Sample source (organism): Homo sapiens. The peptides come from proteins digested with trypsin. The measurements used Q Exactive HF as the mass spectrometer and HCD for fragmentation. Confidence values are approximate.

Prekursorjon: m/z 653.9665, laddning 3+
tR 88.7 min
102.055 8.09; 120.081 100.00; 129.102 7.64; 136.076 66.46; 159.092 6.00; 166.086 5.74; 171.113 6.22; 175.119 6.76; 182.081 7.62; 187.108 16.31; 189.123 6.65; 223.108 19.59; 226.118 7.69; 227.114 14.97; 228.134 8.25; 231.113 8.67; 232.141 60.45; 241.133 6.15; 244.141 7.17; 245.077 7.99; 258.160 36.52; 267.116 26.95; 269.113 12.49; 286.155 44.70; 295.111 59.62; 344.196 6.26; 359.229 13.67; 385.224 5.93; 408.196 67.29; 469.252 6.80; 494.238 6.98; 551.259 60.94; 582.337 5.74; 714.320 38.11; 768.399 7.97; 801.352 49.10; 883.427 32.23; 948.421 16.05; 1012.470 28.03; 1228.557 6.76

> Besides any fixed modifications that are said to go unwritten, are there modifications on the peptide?
No modification to report.

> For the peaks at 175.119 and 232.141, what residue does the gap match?
The step is 57.022; glycine (G) has residue mass 57.021 and matches it.

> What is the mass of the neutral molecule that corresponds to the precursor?
1958.878 Da, the result of (m/z minus 1.00728) times 3.

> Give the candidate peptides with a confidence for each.
SRPQLGEDEFSYGFDGR, 0.99

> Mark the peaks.
102.055 [imm(E)], 120.081 [imm(F)], 136.076 [imm(Y)], 171.113 [int(LG)], 175.119 [y1], 226.118 [int(PQ)], 227.114 [b2-NH3], 232.141 [y2], 244.141 [b2], 245.077 [int(ED)], 469.252 [b4], 494.238 [y4], 551.259 [y5], 582.337 [b5], 714.320 [y6], 768.399 [b7], 801.352 [y7], 883.427 [b8], 948.421 [y8], 1012.470 [b9], 1228.557 [b11-H2O]